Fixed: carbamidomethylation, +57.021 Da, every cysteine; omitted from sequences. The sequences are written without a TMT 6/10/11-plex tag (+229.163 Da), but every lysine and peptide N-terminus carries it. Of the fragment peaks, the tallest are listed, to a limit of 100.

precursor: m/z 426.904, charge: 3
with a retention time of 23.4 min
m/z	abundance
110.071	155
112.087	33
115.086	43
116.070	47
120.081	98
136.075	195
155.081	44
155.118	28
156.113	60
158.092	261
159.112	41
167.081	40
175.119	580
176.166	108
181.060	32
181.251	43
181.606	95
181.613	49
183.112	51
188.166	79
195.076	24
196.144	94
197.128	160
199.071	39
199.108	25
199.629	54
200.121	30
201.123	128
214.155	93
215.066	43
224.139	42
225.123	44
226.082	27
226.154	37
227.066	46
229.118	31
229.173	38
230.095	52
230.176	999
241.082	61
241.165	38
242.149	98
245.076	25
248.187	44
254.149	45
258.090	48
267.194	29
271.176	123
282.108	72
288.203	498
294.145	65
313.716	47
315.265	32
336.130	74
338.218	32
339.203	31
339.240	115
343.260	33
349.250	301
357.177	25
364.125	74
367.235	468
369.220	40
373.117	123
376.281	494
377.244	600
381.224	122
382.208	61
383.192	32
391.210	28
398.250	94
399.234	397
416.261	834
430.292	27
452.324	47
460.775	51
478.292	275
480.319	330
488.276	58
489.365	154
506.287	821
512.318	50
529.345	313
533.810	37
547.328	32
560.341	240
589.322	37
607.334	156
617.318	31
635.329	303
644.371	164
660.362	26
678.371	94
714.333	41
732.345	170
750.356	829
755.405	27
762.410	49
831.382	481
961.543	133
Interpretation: FEEDLQIR, very high
Modifications: only the fixed ones; Calculated mass: 1277.6819 Da; Explained intensity: 38%; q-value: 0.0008; Species: Escherichia coli; Observed mass: 1277.690 Da; Termini: one end was not made by the enzyme; Residues whose order the peaks leave open: F1-E3
Fragment assignments: 175.119 y1 | 288.203 y2 | 416.261 y3 | 529.345 y4 | 644.371 y5 | 635.329 b3 | 750.356 b4 | 158.092 y1-NH3 | 271.176 y2-NH3 | 398.250 y3-H2O | 399.234 y3-NH3 | 200.121 y3-NH3++ | 512.318 y4-NH3 | 755.405 y6-H2O | 617.318 b3-H2O | 732.345 b4-H2O | 607.334 a3 | 201.123 internal-DL-CO | 214.155 internal-LQ-CO | 227.066 internal-ED-H2O | 229.118 internal-DL | 242.149 internal-LQ | 245.076 internal-ED | 357.177 internal-DLQ | 112.087 R-NH3 immonium | 120.081 F immonium

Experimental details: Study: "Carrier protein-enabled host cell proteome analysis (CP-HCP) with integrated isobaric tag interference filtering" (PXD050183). The sample was sourced from Escherichia coli. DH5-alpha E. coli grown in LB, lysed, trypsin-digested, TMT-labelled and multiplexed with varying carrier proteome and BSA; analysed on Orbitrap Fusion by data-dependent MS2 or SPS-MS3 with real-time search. Recorded for this sample: strain: DH5-alpha; material: cell lysate digest; medium: LB broth. Enzyme: trypsin. Tandem mass spectra were obtained on Orbitrap Fusion by means of HCD fragmentation.